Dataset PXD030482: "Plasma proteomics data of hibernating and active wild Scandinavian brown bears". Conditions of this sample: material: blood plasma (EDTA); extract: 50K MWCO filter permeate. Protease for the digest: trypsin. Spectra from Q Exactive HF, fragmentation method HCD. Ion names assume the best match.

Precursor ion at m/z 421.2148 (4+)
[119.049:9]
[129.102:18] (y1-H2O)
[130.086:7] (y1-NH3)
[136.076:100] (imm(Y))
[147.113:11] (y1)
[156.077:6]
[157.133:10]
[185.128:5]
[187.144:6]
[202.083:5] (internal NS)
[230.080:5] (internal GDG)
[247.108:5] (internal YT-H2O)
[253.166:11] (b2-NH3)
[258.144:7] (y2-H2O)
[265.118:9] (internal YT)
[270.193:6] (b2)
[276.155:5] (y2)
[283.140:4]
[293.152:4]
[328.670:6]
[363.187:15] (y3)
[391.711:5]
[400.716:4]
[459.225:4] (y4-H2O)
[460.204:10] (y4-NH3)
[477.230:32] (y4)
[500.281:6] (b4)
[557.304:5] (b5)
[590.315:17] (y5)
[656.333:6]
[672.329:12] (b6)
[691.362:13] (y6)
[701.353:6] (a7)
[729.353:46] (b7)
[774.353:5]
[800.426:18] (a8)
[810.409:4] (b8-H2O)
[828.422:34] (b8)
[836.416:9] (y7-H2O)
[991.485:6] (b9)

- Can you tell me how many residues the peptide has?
  Residues: 15.

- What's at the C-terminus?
  Residue: lysine (K).

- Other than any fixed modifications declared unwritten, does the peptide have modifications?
  No, none.

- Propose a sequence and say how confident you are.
  LRTEGDGVYTLNSEK, 99%

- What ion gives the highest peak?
  That's imm(Y) at m/z 136.076, in other words the immonium ion of tyrosine.

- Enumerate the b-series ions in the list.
  b2, b4, b5, b6, b7, b8 and b9.